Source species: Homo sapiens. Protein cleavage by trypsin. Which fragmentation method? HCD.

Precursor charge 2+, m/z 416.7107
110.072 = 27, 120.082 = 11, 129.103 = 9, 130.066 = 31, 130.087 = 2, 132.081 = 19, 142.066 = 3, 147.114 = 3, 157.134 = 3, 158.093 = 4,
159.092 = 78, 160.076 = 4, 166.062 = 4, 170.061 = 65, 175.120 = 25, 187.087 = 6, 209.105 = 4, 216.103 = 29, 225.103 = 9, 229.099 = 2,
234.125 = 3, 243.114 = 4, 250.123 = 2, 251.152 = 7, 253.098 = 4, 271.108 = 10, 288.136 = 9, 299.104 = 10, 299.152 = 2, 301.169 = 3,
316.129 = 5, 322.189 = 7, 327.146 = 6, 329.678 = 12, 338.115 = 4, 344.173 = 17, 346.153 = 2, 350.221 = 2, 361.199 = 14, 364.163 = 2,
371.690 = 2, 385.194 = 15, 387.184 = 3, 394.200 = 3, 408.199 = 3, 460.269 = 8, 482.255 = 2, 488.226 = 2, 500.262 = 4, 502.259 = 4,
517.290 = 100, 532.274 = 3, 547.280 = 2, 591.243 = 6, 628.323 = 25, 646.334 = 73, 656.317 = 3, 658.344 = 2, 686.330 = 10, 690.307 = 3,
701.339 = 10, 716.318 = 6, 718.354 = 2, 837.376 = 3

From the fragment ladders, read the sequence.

The precursor m/z of 416.7107 at charge 2+ translates to a neutral mass of 831.407 Da.

y ladder as read from the C-terminus, with water plus a proton (19.018) as the base:
y1 175.120: +156.102 = R
y2 361.199: +186.079 = W
y3 460.269: +99.070 = V
y4 517.290: +57.021 = G
y5 646.334: +129.044 = E
Spacing between the final y ion and MH+: 186.08 = W

The matched sequence, WEGVWR, has a theoretical mass of 831.403 Da.

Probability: 0.99
Assigned peaks: 175.120 [y1]; 361.199 [y2]; 460.269 [y3]; 517.290 [y4]; 646.334 [y5]; 316.129 [b2]; 158.093 [y1-NH3]; 344.173 [y2-NH3]; 500.262 [y4-NH3]; 628.323 [y5-H2O]; 288.136 [a2]; 408.199 [parent-NH3++]; 159.092 [Imm-W]